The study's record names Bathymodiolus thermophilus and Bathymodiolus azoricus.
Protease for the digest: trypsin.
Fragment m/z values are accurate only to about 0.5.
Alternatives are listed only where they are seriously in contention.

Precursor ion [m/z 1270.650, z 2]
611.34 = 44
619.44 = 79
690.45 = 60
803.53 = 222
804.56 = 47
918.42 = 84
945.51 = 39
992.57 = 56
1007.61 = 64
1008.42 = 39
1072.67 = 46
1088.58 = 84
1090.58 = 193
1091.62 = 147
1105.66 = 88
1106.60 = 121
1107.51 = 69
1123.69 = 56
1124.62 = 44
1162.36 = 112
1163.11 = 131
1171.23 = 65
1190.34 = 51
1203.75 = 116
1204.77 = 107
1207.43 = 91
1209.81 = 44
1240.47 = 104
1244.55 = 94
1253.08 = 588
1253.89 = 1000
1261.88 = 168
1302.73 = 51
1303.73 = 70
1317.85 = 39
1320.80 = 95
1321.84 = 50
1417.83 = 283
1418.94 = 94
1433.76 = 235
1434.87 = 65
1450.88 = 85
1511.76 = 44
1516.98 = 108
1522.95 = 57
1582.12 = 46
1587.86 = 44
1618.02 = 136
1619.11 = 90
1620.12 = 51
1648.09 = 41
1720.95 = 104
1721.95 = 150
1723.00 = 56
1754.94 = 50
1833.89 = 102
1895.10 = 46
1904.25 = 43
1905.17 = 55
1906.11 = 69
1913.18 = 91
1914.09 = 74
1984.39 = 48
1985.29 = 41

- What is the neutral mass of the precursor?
  2539.285 Da [(m/z − 1.00728) × 2].

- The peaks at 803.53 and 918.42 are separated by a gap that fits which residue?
  That is a gap of 114.89, so it matches aspartate (D) (residue mass 115.03).

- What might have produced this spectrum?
  QAQTQAGTHTVTIIATDIAGNTAEK
Confidence in the match: near certain, 99%

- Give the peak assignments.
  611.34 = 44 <b6-NH3>
619.44 = 79 <y6>
690.45 = 60 <y7>
803.53 = 222 <y8>
804.56 = 47 <y8 isotope>
918.42 = 84 <y9>
945.51 = 39 <unknown>
992.57 = 56 <y20^2+>
1007.61 = 64 <b10-NH3>
1008.42 = 39 <b10-NH3 isotope>
1072.67 = 46 <y11-H2O>
1088.58 = 84 <unknown>
1090.58 = 193 <y11>
1091.62 = 147 <y11 isotope>
1105.66 = 88 <b11-H2O>
1106.60 = 121 <b11-NH3>
1107.51 = 69 <b11-NH3 isotope>
1123.69 = 56 <b11>
1124.62 = 44 <b11 isotope>
1162.36 = 112 <y23-H2O^2+>
1163.11 = 131 <unknown>
1171.23 = 65 <y23^2+>
1190.34 = 51 <unknown>
1203.75 = 116 <y12>
1204.77 = 107 <y12 isotope>
1207.43 = 91 <unknown>
1209.81 = 44 <unknown>
1240.47 = 104 <unknown>
1244.55 = 94 <unknown>
1253.08 = 588 <unknown>
1253.89 = 1000 <unknown>
1261.88 = 168 <precursor-H2O^2+>
1302.73 = 51 <unknown>
1303.73 = 70 <unknown>
1317.85 = 39 <unknown>
1320.80 = 95 <b13-NH3>
1321.84 = 50 <b13-NH3 isotope>
1417.83 = 283 <y14>
1418.94 = 94 <y14 isotope>
1433.76 = 235 <b14-NH3>
1434.87 = 65 <b14-NH3 isotope>
1450.88 = 85 <b14>
1511.76 = 44 <unknown>
1516.98 = 108 <y15>
1522.95 = 57 <unknown>
1582.12 = 46 <unknown>
1587.86 = 44 <unknown>
1618.02 = 136 <y16>
1619.11 = 90 <y16 isotope>
1620.12 = 51 <unknown>
1648.09 = 41 <unknown>
1720.95 = 104 <b17-NH3>
1721.95 = 150 <unknown>
1723.00 = 56 <unknown>
1754.94 = 50 <y17>
1833.89 = 102 <unknown>
1895.10 = 46 <y19-H2O>
1904.25 = 43 <unknown>
1905.17 = 55 <unknown>
1906.11 = 69 <unknown>
1913.18 = 91 <y19>
1914.09 = 74 <y19 isotope>
1984.39 = 48 <unknown>
1985.29 = 41 <unknown>

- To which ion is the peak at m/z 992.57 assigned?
  m/z 992.57 is y20^2+: the last 20 residues (AGTHTVTIIATDIAGNTAEK), charge 2+.

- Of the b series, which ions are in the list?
  b11 and b14.

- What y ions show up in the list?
  y6, y7, y8, y9, y11, y12, y14, y15, y16, y17, y19, y20 and y23.